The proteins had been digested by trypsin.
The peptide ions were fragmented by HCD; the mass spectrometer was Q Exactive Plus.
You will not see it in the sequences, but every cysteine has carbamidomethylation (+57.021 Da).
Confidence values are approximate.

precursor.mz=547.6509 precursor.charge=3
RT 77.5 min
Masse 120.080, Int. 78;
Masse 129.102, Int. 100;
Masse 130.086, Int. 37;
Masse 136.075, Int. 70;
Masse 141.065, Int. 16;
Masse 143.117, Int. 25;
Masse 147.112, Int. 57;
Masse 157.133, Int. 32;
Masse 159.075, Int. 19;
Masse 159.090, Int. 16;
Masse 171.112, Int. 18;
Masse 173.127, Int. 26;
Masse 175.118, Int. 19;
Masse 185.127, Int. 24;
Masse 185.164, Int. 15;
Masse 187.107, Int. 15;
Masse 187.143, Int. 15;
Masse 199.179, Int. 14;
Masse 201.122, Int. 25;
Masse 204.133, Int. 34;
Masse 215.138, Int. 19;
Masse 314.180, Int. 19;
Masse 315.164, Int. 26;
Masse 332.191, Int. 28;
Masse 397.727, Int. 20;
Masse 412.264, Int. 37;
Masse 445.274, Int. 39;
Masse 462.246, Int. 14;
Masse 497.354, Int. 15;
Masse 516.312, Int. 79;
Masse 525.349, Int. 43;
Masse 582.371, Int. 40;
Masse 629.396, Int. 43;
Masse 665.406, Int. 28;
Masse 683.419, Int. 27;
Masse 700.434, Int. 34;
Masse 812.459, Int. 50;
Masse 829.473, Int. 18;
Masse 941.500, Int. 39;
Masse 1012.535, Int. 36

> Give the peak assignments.
147.112 = y(1), 204.133 = y(2), 332.191 = y(3), 445.274 = y(4), 516.312 = y(5), 629.396 = y(6), 700.434 = y(7), 829.473 = y(8), 412.264 = b(4), 525.349 = b(5), 582.371 = b(6), 683.419 = b(7), 812.459 = b(8), 941.500 = b(9), 1012.535 = b(10), 129.102 = y(1)-H2O, 130.086 = y(1)-NH3, 187.107 = y(2)-NH3, 314.180 = y(3)-H2O, 315.164 = y(3)-NH3, 665.406 = b(7)-H2O, 397.727 = b(8)-H2O 2+, 462.246 = b(9)-H2O 2+, 497.354 = a(5), 141.065 = int GT-H2O, 143.117 = int IG-CO, 157.133 = int LA-CO, 159.075 = int GT, 171.112 = int IG, 185.127 = int LA

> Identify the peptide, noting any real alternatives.
RLAAIGTEEALALQGK
Confidence: 99%

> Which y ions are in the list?
y1, y2, y3, y4, y5, y6, y7 and y8.

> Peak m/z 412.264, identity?
Identity of m/z 412.264: b(4) - the first 4 residues (RLAA), charge 1+.

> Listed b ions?
b4, b5, b6, b7, b8, b9 and b10.

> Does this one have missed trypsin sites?
The count is 1, after R1.